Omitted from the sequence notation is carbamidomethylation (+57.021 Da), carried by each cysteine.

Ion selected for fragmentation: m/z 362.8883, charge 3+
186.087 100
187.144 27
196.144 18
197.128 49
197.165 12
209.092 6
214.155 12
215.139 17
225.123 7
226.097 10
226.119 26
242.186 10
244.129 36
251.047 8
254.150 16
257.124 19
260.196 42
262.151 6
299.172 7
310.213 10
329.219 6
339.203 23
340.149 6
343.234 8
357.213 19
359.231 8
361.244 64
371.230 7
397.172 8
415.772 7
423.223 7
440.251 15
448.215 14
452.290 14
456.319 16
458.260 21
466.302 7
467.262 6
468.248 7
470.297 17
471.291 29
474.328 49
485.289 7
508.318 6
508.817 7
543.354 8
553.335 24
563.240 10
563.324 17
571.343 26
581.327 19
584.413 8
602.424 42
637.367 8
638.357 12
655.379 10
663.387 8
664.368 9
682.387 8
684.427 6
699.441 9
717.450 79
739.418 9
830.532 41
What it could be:
1) AGQIDKLTLK (99%)
PTMs: none; Calculated mass: 1085.6445 Da; Precursor error: -1.3 ppm; Matched intensity: 42%; Bonds covered: 6 of 9; Organism: Homo sapiens
Annotated peaks: 242.186 y2-H2O, 257.124 b3, 260.196 y2, 299.172 internal-GQI, 343.234 y3-H2O, 357.213 precursor-NH3 3+, 359.231 y6 2+, 361.244 y3, 415.772 y7 2+, 456.319 y4-H2O, 458.260 internal-DKLT, 470.297 internal-IDKL, 471.291 y8-NH3 2+, 474.328 y4, 584.413 y5-H2O, 602.424 y5, 699.441 y6-H2O, 717.450 y6, 830.532 y7

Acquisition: Sample organism: Homo sapiens. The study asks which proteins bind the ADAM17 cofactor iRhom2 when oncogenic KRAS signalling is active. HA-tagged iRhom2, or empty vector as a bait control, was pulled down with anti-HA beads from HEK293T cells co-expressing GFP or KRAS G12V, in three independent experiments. Cleavage enzyme: trypsin. Instrument used: Q Exactive. Fragmentation used: HCD.